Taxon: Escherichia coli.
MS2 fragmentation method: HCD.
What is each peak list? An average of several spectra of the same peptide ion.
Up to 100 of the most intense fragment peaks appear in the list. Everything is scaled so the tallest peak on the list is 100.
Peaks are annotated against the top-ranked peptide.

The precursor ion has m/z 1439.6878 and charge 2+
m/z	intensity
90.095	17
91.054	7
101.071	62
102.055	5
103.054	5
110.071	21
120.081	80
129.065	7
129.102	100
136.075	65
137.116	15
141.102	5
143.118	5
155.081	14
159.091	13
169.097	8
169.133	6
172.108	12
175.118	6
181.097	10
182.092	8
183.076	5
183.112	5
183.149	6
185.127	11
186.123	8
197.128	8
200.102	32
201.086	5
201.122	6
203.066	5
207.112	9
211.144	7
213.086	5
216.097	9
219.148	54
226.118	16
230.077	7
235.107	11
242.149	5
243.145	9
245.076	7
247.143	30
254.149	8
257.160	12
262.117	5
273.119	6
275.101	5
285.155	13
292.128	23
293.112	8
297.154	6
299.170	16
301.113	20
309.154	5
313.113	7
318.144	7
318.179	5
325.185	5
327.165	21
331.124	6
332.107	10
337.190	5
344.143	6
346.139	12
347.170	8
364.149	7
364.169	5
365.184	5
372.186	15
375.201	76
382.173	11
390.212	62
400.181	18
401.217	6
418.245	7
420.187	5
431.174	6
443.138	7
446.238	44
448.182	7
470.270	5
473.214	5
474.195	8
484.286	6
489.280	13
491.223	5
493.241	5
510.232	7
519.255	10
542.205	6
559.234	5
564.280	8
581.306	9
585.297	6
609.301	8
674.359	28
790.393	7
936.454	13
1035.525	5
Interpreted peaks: 262.117 = y2+ +GW; 390.212 = y3+ +K; 489.280 = y4+ +V; 674.359 = y7+ +GGA; 936.454 = y9+ +FN[Deamidated]; 1035.525 = y10+ +V; 247.143 = b2+ +FV; 375.201 = b3+ +Q; 446.238 = b4+ +A; 609.301 = b5+ +Y; 219.148 = a2+; 418.245 = a4+; 581.306 = a5+; 230.077 = int(N[Deamidated]GG); 285.155 = int(GGAV); 299.170 = int(VQA); 301.113 = int(N[Deamidated]GGA); 313.113 = int(QSD-H2O); 331.124 = int(QSD); 332.107 = int(SDE); 344.143 = int(DEV); 346.139 = int(YEA-H2O); 364.149 = int(YEA); 431.174 = int(SDEV); 491.223 = int(QAYQ); 101.071 = immonium Q; 102.055 = immonium E; 120.081 = immonium F; 136.075 = immonium Y; 159.091 = immonium W
Candidate: FVQAYQSDEVYEAANKVFN[Deamidated]GGAVKGW - 90%
Modified residues: deamidation on N19
Formula: C132H188N32O41
Share of listed intensity explained: 50%
Cleavages seen: 10 of 25
Organism: Escherichia coli